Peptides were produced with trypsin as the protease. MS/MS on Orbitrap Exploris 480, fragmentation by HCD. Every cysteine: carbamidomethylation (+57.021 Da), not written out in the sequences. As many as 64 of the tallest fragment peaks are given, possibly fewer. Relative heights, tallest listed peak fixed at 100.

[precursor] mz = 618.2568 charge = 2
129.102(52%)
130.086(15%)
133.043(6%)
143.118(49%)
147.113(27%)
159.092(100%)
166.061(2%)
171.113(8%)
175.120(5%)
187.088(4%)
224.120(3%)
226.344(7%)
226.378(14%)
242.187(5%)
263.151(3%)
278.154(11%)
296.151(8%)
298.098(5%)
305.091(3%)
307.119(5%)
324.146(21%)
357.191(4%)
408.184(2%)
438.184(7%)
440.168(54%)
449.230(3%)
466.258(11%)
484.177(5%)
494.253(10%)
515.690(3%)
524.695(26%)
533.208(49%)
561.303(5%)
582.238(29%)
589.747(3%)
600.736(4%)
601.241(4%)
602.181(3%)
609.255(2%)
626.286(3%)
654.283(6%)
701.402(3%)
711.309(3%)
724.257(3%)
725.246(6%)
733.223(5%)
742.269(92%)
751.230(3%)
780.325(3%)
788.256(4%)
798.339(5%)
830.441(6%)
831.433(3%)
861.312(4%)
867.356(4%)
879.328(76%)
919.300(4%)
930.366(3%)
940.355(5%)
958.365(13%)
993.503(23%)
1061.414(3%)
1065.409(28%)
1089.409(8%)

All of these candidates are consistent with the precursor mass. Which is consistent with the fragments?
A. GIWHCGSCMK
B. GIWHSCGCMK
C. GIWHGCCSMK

A, which is GIWHCGSCMK.

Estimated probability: 0.99
Assignments:
mz,ion
147.113,y1
278.154,y2
438.184,y3
582.238,y5
742.269,y6
879.328,y7
440.168,y7(2+)
1065.409,y8
533.208,y8(2+)
589.747,y9(2+)
171.113,b2
357.191,b3
494.253,b4
654.283,b5
711.309,b6
798.339,b7
958.365,b8
1089.409,b9
129.102,y1-18
130.086,y1-17
724.257,y6-18
725.246,y6-17
861.312,y7-18
524.695,y8-17(2+)
780.325,b7-18
940.355,b8-18
143.118,a2
466.258,a4
626.286,a5
930.366,a8
1061.414,a9
609.255,precursor-18(2+)
296.151,internal WH-28
298.098,internal HC
305.091,internal CGS
324.146,internal WH
484.177,internal WHC
133.043,immonium C(cam)
159.092,immonium W